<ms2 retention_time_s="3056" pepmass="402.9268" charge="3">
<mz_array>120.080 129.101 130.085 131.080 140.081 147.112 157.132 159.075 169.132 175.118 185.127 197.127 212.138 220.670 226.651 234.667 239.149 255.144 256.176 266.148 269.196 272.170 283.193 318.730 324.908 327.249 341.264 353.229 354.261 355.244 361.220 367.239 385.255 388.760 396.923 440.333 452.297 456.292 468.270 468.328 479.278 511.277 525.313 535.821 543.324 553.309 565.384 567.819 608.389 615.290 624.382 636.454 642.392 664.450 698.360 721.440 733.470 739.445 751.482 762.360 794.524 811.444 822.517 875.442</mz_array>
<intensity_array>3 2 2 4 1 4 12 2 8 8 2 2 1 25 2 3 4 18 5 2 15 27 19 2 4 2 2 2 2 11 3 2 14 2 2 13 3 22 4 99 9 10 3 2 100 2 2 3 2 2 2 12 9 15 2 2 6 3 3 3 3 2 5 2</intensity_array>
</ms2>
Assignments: y1 = 175.118 | y2 = 272.170 | y3 = 385.255 | y4 = 456.292 | y5 = 543.324 | y6 = 642.392 | y7 = 739.445 | b2 = 256.176 | b3 = 355.244 | b4 = 468.328 | b4 2+ = 234.667 | b5 = 565.384 | b5 2+ = 283.193 | b6 = 664.450 | b7 = 751.482 | b8 = 822.517 | y2-NH3 = 255.144 | y5-H2O = 525.313 | y6-H2O = 624.382 | y7-H2O = 721.440 | y7-H2O 2+ = 361.220 | b2-NH3 = 239.149 | b2-NH3 2+ = 120.080 | b7-H2O = 733.470 | b7-H2O 2+ = 367.239 | a3 = 327.249 | a4 = 440.333 | a6 = 636.454 | a8 = 794.524 | parent-H2O 3+ = 396.923 | int. SA-CO = 131.080 | int. AI-CO = 157.132 | int. SA = 159.075 | int. PV-CO = 169.132 | int. AI = 185.127 | int. PV = 197.127
Ranked matches:
1. VRVIPVSAIPR | confident, 99%
Modifications: none
Calculated mass: 1205.7608 Da
Cleavages seen: 9 of 10
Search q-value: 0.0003
Residues the ladder does not order: V1-R2

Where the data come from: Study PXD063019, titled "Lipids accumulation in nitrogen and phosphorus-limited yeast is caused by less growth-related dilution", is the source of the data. Species in the dataset: Yarrowia lipolytica and Rhodotorula toruloides. Recorded for this sample: strain: IFO0880; material: cells; method: label-free data-dependent acquisition, Orbitrap Fusion Lumos. Enzymatic digestion was performed using trypsin. Fragmentation was done with HCD.